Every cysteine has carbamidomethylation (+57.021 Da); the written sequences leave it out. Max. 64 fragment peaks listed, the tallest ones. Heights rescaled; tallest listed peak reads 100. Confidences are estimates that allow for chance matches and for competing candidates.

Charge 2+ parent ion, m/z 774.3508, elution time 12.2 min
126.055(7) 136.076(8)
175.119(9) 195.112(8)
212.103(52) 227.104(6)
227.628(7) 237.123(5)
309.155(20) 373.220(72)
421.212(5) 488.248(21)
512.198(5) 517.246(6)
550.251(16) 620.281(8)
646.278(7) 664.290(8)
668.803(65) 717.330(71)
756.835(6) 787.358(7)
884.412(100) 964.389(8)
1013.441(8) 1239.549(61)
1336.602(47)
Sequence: GGPPPEEPPSDDPTR (prob. 99%)
Mods: none
Elemental formula: C65H98N18O26
Monoisotopic mass: 1546.6900 Da
Precursor mass error: -1.9 ppm
Explained intensity: 92%
Bond coverage: 8 of 14
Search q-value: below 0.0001
Protein: AsmA family protein (MXAN_0182, Q1DFV8)
Organism: Myxococcus xanthus
Stretches of unproven order: P5-E7, P9-D11, P13-T14
Interpreted peaks: [(175.119, "y(1)"), (195.112, "internal PP"), (212.103, "b(3)"), (227.104, "internal PE"), (309.155, "b(4)"), (373.220, "y(3)"), (421.212, "internal PPPE"), (488.248, "y(4)"), (512.198, "internal PPSDD"), (517.246, "b(6)-H2O"), (550.251, "internal PPPEE"), (620.281, "y(11)++"), (646.278, "b(7)-H2O"), (664.290, "b(7)"), (668.803, "y(12)++"), (717.330, "y(13)++"), (787.358, "y(7)"), (884.412, "y(8)"), (1239.549, "y(11)"), (1336.602, "y(12)")]

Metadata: Sample organism: Myxococcus xanthus DK 1622. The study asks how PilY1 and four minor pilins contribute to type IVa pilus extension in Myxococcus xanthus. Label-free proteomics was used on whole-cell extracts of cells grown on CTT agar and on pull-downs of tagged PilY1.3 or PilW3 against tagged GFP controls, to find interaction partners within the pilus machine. Recorded for this sample: strain: DK1622 derivative. Protease for the digest: trypsin. Spectrometer: Q Exactive.